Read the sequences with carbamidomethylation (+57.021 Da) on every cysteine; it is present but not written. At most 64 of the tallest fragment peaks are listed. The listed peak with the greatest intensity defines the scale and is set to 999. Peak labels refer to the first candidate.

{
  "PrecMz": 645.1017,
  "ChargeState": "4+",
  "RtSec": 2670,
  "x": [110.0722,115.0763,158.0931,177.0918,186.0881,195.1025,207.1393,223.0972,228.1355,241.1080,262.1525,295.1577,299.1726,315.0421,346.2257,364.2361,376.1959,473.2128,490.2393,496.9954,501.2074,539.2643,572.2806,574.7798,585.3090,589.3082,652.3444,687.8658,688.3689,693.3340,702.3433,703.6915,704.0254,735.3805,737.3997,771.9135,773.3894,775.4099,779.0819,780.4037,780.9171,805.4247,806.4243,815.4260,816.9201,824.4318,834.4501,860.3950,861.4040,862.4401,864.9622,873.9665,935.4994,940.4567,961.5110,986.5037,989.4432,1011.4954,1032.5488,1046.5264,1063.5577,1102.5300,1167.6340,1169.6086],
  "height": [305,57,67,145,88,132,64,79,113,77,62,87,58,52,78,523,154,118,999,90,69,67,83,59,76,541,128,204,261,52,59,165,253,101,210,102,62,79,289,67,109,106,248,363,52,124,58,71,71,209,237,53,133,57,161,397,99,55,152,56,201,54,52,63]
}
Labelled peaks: 110.0722 [immonium H], 158.0931 [y1-NH3+], 262.1525 [y2+], 295.1577 [y5++], 364.2361 [internal LIH], 376.1959 [y3+], 473.2128 [y4-NH3+], 490.2393 [y4+], 572.2806 [y5-NH3+], 585.3090 [y11++], 589.3082 [y5+], 704.0254 [y19+++], 775.4099 [y7+], 862.4401 [y8+], 961.5110 [y9+], 1032.5488 [y10+], 1046.5264 [y19-H2O++], 1169.6086 [y11+]
Proposed sequence: LKLIHPTEN(deam)ITFHAVSSVVNNSR
Confidence in the match: low
Alternative assignments: LKLIHPTENITFHAVSSVVNNSR selected as M+1, low
Protein match: Abasic site processing protein HMCES (HMCES, Q96FZ2); Species: Homo sapiens; Neutral mass: 2576.378 Da

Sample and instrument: The sample comes from Homo sapiens. Note that fragmentation was by HCD.